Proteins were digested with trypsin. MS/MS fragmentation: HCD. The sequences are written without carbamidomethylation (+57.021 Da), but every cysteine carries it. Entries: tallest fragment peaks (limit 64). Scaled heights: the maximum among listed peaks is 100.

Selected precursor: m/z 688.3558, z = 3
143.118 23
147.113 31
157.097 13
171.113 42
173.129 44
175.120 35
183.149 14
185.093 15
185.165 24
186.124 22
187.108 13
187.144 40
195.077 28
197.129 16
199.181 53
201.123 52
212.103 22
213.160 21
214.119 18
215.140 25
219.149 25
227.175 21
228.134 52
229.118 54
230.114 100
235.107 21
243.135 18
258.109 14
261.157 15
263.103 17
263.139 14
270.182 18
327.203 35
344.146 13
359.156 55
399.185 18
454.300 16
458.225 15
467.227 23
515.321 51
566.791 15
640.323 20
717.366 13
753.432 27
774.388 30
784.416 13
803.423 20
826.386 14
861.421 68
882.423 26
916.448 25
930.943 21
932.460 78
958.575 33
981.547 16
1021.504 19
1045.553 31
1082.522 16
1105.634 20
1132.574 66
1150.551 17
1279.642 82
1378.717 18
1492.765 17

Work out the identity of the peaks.
175.12 is y1 +R; 467.23 is y3 +YE; 717.37 is y5 +HL; 774.39 is y6 +G; 861.42 is y7 +S; 932.46 is y8 +A; 1045.55 is y9 +L; 1132.57 is y10 +S; 566.79 is y10^2+; 1279.64 is y11 +F; 640.32 is y11^2+; 1378.72 is y12 +V; 1492.77 is y13 +N; 803.42 is y14^2+ +I; 230.11 is b2 +TQ; 359.16 is b3 +E; 458.23 is b4 +V; 784.42 is b7 +INV; 212.10 is b2-H2O; 327.20 is int. VIN

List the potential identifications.
- TQEVINVFSLASGHLYER - 99%

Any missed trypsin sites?
None.

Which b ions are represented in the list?
b2, b3, b4 and b7.

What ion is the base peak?
The peak at m/z 230.114 belongs to b2, i.e. the first 2 residues (TQ), charge 1+.